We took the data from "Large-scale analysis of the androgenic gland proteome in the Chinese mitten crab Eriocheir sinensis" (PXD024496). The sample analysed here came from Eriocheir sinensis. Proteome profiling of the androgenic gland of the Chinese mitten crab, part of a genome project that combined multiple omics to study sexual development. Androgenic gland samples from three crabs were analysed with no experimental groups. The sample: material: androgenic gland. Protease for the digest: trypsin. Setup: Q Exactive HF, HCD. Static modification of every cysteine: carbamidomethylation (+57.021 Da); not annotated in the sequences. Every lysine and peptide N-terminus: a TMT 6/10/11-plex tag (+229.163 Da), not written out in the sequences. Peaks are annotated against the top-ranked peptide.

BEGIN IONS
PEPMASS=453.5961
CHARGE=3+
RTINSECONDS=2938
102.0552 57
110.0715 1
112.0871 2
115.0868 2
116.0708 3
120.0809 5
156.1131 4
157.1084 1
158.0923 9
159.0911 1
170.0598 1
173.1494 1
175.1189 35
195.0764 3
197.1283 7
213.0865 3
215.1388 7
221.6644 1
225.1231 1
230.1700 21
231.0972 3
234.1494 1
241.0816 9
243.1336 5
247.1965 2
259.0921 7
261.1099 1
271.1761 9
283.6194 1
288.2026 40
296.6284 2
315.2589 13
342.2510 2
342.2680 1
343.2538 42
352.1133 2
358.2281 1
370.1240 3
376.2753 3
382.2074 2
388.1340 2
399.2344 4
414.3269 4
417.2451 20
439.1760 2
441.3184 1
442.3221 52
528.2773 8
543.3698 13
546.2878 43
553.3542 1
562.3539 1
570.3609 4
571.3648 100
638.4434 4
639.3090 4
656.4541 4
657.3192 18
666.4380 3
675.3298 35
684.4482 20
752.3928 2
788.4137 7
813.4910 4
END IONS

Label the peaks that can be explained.
y1+ = 175.1189 | y2+ = 288.2026 | y3+ = 417.2451 | y4+ = 546.2878 | y5+ = 675.3298 | y6+ = 788.4137 | b1+ = 343.2538 | b2+ = 442.3221 | b3+ = 571.3648 | b4+ = 684.4482 | b5+ = 813.4910 | y1-H2O+ = 157.1084 | y1-NH3+ = 158.0923 | y2-NH3+ = 271.1761 | y3-H2O+ = 399.2344 | y4-H2O+ = 528.2773 | y5-H2O+ = 657.3192 | b3-H2O+ = 553.3542 | b4-H2O+ = 666.4380 | a1+ = 315.2589 | a2+ = 414.3269 | a3+ = 543.3698 | a4+ = 656.4541 | EL-CO internal = 215.1388 | EL-H2O internal = 225.1231 | EE-CO internal = 231.0972 | EE-H2O internal = 241.0816 | EL internal = 243.1336 | EE internal = 259.0921 | EEE-H2O internal = 370.1240 | EEE internal = 388.1340 | immonium E = 102.0552 | immonium R-NH3 = 112.0871 | tag ion = 230.1700

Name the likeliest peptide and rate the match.
IVELEEELR (prob. 99%)

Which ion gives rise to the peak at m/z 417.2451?
m/z 417.2451 represents y3+, namely the last 3 residues (ELR), charge 1+.

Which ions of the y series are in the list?
y1, y2, y3, y4, y5 and y6.

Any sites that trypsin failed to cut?
The peptide contains none.

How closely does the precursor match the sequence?
+0.7 ppm, based on a calculated m/z of 453.5958.